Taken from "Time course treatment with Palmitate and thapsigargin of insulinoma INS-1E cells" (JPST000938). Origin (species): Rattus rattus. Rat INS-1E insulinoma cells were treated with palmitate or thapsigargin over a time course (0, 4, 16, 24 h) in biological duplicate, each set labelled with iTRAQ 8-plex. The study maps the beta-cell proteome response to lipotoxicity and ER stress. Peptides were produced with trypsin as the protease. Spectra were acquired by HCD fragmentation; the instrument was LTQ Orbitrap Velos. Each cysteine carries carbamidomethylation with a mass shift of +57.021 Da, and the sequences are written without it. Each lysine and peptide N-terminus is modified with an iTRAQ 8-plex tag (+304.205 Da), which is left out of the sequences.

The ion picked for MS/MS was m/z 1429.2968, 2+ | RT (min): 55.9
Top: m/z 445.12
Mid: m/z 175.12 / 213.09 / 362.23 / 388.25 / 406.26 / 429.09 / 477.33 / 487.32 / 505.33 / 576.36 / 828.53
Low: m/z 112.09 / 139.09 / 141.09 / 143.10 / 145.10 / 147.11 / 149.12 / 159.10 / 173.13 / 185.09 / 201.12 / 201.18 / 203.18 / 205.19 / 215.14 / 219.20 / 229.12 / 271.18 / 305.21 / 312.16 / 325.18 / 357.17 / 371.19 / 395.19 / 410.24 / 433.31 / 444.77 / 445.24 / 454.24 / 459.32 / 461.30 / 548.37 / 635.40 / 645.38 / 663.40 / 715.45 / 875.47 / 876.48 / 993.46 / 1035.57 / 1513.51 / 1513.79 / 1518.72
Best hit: TVASPDVTVEAAVEQIDIGGVTLLR
Confidence in the match: 0.90
Molecular formula: C118[13C]7H213N32[15N]O42; Error: +1.4 ppm; Intensity explained: 28%; Cleavages seen: 8 of 24; Measured neutral mass: 2856.579 Da
Labelled peaks:
175.12	y1+
715.45	y7+
828.53	y8+
406.26	b1+
505.33	b2+
576.36	b3+
663.40	b4+
875.47	b6+
271.18	y2-NH3+
487.32	b2-H2O+
645.38	b4-H2O+
477.33	a2+
548.37	a3+
635.40	a4+
312.16	internal PDV
357.17	internal VEQ
371.19	internal EQI
112.09	R-NH3 immonium
305.21	whole tag